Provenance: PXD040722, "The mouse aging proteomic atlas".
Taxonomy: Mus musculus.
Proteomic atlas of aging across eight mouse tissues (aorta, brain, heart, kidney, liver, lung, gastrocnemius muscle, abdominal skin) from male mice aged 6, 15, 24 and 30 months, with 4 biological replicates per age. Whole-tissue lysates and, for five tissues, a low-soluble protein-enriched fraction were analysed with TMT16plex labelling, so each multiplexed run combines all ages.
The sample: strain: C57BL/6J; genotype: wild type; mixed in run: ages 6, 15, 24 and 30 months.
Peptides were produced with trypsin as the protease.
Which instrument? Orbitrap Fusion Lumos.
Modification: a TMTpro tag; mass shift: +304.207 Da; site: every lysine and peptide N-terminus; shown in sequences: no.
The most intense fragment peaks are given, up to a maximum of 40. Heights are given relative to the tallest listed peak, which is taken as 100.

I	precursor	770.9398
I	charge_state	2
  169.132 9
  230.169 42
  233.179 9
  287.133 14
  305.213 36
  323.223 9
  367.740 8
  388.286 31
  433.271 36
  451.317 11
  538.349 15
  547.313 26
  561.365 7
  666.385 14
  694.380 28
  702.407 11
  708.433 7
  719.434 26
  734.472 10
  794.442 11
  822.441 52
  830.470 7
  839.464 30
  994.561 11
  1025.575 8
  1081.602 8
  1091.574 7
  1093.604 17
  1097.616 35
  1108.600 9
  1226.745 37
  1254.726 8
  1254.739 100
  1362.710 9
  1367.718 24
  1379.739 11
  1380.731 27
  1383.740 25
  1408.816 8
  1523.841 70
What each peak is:
mz,ion
287.133,y_3 +PGN
719.434,y_4 +K
994.561,y_6 +FQ
1108.600,y_7 +N
433.271,b_1 +Q
547.313,b_2 +N
694.380,b_3 +F
822.441,b_4 +Q
1254.739,b_5 +K
1408.816,b_7 +PG
702.407,y_4-NH3
830.470,y_5-NH3
1091.574,y_7-NH3
666.385,a_3
794.442,a_4
1226.745,a_5
561.365,int. QK
708.433,int. FQK
305.213,intact tag
Proposed peptides:
1) QNFQKPGN	firm
PTMs: only the fixed ones
Monoisotopic mass: 1539.8655 Da
Matched intensity: 51%
Source protein: MICOS complex subunit Mic26 (Apoo, Q9DCZ4)
Protein positions: 183-190
Taxon: Mus musculus
Precursor neutral mass: 1539.865 Da
Peptide ends: one end was not made by the enzyme
Stretches of unproven order: P6-G7